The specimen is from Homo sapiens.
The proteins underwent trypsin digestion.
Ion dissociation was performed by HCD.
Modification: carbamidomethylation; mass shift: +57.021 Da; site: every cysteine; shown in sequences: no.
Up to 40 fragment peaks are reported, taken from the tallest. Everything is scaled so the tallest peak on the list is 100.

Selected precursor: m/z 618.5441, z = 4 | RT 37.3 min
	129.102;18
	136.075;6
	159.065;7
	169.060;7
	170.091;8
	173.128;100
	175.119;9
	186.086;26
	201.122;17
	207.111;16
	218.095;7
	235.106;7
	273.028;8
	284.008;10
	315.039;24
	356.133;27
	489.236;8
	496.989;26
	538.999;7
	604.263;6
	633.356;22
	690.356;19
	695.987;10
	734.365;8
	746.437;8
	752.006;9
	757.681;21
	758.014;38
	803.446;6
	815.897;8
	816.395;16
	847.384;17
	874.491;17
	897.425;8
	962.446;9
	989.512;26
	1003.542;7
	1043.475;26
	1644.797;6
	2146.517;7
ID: TVGQYEYYKVYMVDKDQADR - fairly confident
Bonds covered: 9 of 19; From protein: Ephrin-B2 (EFNB2, P52799); Residues: 69-88
Ions assigned:
- 175.119: y(1)
- 489.236: y(4)
- 604.263: y(5)
- 847.384: y(7)
- 734.365: y(12)++
- 815.897: y(13)++
- 897.425: y(14)++
- 1043.475: y(16)++
- 695.987: y(16)+++
- 757.681: y(18)+++
- 201.122: b(2)
- 173.128: a(2)
- 136.075: immonium Y
- 758.014: y(18)+++ iso1